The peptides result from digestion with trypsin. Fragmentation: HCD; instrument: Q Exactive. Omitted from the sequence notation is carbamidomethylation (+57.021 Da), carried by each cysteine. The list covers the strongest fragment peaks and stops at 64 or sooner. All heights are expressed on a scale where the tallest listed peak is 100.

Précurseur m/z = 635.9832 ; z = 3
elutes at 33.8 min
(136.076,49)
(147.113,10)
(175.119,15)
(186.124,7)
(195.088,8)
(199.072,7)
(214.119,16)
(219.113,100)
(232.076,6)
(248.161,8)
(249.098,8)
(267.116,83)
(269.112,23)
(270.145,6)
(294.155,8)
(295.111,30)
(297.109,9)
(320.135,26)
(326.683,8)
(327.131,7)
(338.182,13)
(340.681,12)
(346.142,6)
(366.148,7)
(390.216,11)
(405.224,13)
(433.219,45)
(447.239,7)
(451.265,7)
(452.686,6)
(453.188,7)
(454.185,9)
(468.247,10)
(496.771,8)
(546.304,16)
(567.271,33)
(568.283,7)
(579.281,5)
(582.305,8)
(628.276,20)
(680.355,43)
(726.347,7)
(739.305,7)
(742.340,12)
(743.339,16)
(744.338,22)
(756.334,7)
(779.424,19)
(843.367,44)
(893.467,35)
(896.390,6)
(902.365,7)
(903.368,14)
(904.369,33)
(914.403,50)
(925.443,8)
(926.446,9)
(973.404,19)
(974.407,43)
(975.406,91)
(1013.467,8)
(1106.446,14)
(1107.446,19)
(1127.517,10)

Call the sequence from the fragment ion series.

The 3+ precursor ion, m/z 635.9832, has neutral mass 1904.928 Da.

Beginning at water plus a proton (19.018), read the y ions from the C-terminus:
y1 147.113: +128.095 = K
y2 248.161: +101.048 = T
y4 468.247: +220.086 = a mass that would fit G + Y
y5 628.276: +160.029 = C(+57.02)
y6 756.334: +128.058 = Q
y7 843.367: +87.033 = S
y8 914.403: +71.036 = A
y9 1013.467: +99.064 = V
y10 1127.517: +114.050 = N
Last y ion to whole peptide (MH+): 778.42 = a stretch that the mass alone does not identify

b ladder as read from the N-terminus, with a proton (1.007) as the base:
b2 195.088: +194.081 = a mass that would fit G + H
b3 294.155: +99.067 = V
b4 454.185: +160.030 = C(+57.02)
b5 567.271: +113.086 = L/I
b6 680.355: +113.084 = L/I
b7 779.424: +99.069 = V
b8 893.467: +114.043 = N

These steps get as far as [194.081]VCLLVNVASQC[220.086]TK, leaving the gaps open. Mass does not tell L from I, so L stands for either.

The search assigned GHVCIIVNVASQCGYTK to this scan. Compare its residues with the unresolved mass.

194.081 Da is GH, whose residues add up to 194.080.
220.086 Da is GY, whose residues add up to 220.085.
Peptide mass: 1904.924 Da (calculated).

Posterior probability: 99%
Annotated peaks:
y8 914.403
imm(Y) 136.076
y7 843.367
b6 680.355
b8 893.467
b5 567.271
y5 628.276
b7 779.424
b6++ 340.681
b7++ 390.216
y10 1127.517
y1 147.113
y4 468.247
b4 454.185
b2 195.088
y2 248.161
y9 1013.467
b3 294.155
b9++ 496.771
y6 756.334
b8++ 447.239
y6-NH3 739.305
y8-H2O 896.390